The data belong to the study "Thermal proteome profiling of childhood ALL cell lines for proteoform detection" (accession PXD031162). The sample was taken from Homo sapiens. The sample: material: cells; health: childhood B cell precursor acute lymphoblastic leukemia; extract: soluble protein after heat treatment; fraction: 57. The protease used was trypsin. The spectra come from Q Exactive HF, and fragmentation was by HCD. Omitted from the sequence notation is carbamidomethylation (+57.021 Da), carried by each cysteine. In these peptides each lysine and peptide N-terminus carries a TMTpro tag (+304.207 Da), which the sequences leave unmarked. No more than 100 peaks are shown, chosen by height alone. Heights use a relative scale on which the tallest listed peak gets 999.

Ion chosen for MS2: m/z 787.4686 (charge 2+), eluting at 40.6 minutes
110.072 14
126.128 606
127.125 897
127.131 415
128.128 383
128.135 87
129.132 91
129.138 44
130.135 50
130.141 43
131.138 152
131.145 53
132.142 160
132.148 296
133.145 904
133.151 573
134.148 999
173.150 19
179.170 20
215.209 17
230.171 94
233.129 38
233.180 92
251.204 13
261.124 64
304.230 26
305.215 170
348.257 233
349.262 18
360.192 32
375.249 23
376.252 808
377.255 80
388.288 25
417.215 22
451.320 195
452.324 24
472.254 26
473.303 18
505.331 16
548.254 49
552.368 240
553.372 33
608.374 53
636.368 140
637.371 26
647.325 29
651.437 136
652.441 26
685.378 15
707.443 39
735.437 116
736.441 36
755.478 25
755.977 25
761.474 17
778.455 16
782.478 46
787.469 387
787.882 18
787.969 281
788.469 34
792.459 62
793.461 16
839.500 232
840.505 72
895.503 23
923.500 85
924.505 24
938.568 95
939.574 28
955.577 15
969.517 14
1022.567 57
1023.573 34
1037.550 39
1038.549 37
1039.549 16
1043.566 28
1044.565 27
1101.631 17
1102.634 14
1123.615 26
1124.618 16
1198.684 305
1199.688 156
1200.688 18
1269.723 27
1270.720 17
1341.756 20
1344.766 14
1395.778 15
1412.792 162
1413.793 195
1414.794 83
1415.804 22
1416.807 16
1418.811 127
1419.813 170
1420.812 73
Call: APYVGMVTK - confident, 99%
Mods: only the fixed ones; Chemical formula: C60[13C]14H122N12[15N]4O18S; Theoretical neutral mass: 1572.9195 Da; Mass error: +2.0 ppm; Matched intensity: 87%; Cleavages seen: 8 of 8; Organism: Homo sapiens; Stretches of unproven order: none
What each peak is: tag reporter at 134.148; tag reporter at 133.145; tag reporter at 127.125; b1 at 376.252; tag reporter at 126.128; tag reporter at 133.151; tag reporter at 127.131; precursor 2+ at 787.469; tag reporter at 128.128; y8 at 1198.684; tag reporter at 132.148; precursor 2+ iso1 at 787.969; y2 at 552.368; a1 at 348.257; y5 at 839.500; y1 at 451.320; tag ion at 305.215; tag reporter at 132.142; y8 iso1 at 1199.688; tag reporter at 131.138; b3 at 636.368; y3 at 651.437; b4 at 735.437; y6 at 938.568; tag reporter at 129.132; tag reporter at 128.135; b6 at 923.500; b1 iso1 at 377.255; y5 iso1 at 840.505; PY internal at 261.124; b5 at 792.459; b7 at 1022.567; tag reporter at 131.145; a3 at 608.374; tag reporter at 130.135; PYVGM internal at 548.254; y4 at 782.478; tag reporter at 129.138; tag reporter at 130.141; a4 at 707.443; PY-CO internal at 233.129; b4 iso1 at 736.441; b7 iso1 at 1023.573; precursor 2+ iso2 at 788.469; y2 iso1 at 553.372; PYV internal at 360.192; PYVGMV internal at 647.325; y6 iso1 at 939.574; y3 iso1 at 652.441; b3 iso1 at 637.371; b8 at 1123.615; b6 iso1 at 924.505; y1 iso1 at 452.324; a6 at 895.503; PYVG internal at 417.215; b2 at 473.303; a1 iso1 at 349.262; y8 iso2 at 1200.688; y7 at 1101.631; b5 iso1 at 793.461; b8 iso1 at 1124.618; precursor-H2O 2+ at 778.455; y7 iso1 at 1102.634